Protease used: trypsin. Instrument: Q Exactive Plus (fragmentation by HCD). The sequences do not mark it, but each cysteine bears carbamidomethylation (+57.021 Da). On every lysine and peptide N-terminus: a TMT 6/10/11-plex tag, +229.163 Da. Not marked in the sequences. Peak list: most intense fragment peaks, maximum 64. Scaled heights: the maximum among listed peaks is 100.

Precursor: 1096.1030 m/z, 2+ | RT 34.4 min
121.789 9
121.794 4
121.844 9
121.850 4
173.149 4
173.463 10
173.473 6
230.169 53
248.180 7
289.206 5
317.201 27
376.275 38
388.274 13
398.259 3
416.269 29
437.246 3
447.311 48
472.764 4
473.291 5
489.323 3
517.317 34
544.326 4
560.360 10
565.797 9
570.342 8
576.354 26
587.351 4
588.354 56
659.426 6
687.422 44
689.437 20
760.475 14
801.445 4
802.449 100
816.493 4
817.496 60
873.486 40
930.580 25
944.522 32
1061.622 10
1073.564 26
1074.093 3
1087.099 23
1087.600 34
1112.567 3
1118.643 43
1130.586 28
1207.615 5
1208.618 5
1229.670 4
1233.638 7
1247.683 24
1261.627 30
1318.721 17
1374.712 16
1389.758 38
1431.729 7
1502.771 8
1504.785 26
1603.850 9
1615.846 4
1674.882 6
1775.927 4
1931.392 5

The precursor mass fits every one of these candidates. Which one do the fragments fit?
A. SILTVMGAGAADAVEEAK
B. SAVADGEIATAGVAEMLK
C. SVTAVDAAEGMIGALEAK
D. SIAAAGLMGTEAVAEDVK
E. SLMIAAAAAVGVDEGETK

C (SVTAVDAAEGMIGALEAK).

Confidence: confident, 99%
Peak labels: 802.449 -> b6 | 817.496 -> y6 | 588.354 -> b4 | 230.169 -> intact tag | 447.311 -> y2 | 687.422 -> b5 | 1118.643 -> y9 | 873.486 -> b7 | 376.275 -> y1 | 1389.758 -> y12 | 517.317 -> b3 | 1087.600 -> precursor-H2O++ isotope | 944.522 -> b8 | 1261.627 -> b11 | 416.269 -> b2 | 1130.586 -> b10 | 317.201 -> b1 | 576.354 -> y3 | 1073.564 -> b9 | 1504.785 -> y13 | 930.580 -> y7 | 1247.683 -> y10 | 1087.099 -> precursor-H2O++ | 689.437 -> y4 | 1318.721 -> y11 | 1374.712 -> b12 | 760.475 -> y5 | 388.274 -> a2 | 1061.622 -> y8 | 560.360 -> a4 | 1603.850 -> y14 | 570.342 -> b4-H2O | 1502.771 -> b14 | 1233.638 -> a11 | 1431.729 -> b13 | 659.426 -> a5 | 1674.882 -> y15 | 289.206 -> a1 | 1775.927 -> y16 | 1229.670 -> y10-H2O | 1615.846 -> b15 | 489.323 -> a3 | 1112.567 -> b10-H2O | 398.259 -> b2-H2O